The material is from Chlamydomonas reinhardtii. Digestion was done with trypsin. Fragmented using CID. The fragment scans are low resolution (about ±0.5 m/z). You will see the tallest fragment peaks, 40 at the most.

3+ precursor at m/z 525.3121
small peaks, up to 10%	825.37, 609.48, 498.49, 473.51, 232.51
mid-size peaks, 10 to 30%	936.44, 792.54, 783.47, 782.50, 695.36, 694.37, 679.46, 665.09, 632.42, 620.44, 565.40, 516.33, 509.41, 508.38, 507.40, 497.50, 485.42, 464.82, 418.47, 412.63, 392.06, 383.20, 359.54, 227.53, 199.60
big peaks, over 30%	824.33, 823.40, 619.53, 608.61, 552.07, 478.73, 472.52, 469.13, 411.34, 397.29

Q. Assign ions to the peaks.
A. 359.54: y3, 472.52: y4, 619.53: y5, 782.50: y6, 392.06: y6(2+), 679.46: b7, 227.53: b7(3+), 792.54: b8, 478.73: b9(2+), 552.07: b10(2+), 608.61: b11(2+), 665.09: b12(2+), 473.51: y4+i, 620.44: y5+i, 783.47: y6+i

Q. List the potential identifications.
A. GKHSIGVLYFLLAR 0.99

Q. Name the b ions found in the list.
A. b7, b8, b9, b10, b11 and b12.

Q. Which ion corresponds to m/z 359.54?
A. The peak at m/z 359.54 is assigned to y3, which represents the last 3 residues (LAR), charge 1+.

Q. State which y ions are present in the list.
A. y3, y4, y5 and y6.